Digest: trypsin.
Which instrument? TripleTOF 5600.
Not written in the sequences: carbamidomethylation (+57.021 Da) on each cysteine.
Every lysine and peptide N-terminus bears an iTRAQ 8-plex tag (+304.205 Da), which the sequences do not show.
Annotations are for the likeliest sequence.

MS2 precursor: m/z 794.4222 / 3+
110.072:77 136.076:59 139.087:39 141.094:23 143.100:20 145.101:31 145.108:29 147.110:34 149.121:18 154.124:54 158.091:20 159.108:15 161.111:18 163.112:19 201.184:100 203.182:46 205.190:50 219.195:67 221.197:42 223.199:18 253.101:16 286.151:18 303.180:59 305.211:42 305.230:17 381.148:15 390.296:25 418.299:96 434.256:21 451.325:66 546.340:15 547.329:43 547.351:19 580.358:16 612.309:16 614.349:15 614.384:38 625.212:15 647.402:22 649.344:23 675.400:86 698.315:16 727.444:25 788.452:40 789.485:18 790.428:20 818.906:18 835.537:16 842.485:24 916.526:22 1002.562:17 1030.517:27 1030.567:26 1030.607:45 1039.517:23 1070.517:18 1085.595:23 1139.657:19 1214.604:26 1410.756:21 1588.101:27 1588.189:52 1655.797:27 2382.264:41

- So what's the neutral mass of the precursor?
  The calculation (m/z − 1.00728) × 3 returns 2380.245 Da.

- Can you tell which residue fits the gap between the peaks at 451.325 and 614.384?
  The spacing comes out at 163.059. That corresponds to tyrosine (Y), residue mass 163.063.

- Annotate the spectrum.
  418.299 = b1; 675.400 = b3; 110.072 = H immonium; 451.325 = y1; 136.076 = Y immonium; 547.329 = b2; 305.211 = cleaved tag; 614.384 = y2; 1214.604 = y7; 1030.567 = b6; 390.296 = a1; 842.485 = y4; 1085.595 = y6; 916.526 = b5; 647.402 = a3; 818.906 = b11-H2O^2+; 612.309 = y12^3+; 381.148 = NHE internal

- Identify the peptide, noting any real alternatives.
  1. IEQLQNHENEDIYK - 0.99